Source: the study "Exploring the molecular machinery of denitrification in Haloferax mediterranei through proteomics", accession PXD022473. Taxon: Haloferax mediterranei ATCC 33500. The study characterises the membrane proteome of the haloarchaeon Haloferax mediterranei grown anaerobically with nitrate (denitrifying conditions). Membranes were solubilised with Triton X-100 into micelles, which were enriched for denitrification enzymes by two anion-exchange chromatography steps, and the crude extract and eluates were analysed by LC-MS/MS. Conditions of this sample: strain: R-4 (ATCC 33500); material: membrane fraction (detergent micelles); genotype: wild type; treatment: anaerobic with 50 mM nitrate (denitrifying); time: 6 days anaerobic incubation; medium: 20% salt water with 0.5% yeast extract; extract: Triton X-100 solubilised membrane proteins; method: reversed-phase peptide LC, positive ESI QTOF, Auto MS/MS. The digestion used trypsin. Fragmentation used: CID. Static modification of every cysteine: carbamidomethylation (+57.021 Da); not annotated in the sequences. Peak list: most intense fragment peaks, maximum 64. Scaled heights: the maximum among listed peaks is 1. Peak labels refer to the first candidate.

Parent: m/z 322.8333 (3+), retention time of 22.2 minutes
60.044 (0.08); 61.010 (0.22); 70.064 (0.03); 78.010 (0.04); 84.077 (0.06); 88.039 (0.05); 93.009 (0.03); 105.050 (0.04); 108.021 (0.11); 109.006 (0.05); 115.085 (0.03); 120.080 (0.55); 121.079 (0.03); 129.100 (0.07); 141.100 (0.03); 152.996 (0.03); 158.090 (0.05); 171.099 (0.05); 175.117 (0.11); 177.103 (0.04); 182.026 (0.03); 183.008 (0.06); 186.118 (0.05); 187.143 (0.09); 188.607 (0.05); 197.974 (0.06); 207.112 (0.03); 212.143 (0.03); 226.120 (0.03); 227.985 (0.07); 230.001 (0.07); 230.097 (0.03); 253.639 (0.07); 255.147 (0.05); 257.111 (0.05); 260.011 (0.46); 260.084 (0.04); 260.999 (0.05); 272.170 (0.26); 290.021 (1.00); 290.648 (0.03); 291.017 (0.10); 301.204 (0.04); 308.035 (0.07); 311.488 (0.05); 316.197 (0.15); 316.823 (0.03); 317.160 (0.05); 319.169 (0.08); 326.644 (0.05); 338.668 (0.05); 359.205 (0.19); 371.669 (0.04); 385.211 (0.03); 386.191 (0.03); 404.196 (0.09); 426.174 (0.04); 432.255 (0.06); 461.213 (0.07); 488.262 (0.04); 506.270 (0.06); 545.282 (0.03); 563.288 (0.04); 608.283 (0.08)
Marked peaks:
120.080 immonium F
272.170 y2
359.205 y3
175.117 y1
404.196 b4
608.283 b6
60.044 immonium S
461.213 b5
253.639 y4++
506.270 y4
255.147 b3-H2O
317.160 parent-NH3+++
171.099 y3-H2O++
158.090 y1-NH3
338.668 y6-H2O++
488.262 y4-H2O
563.288 y5
70.064 immonium P
386.191 b4-H2O
316.823 parent-H2O+++
545.282 y5-H2O
Proposed peptide: KGSMGFSPR, very high
PTMs: none
Theoretical neutral mass: 965.4753 Da
Error: +2.9 ppm
Matched intensity: 35%
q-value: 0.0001
Source protein: Large ribosomal subunit protein uL3 (rplC, I3R7Q9)
Species: Haloferax mediterranei
Neutral mass: 965.478 Da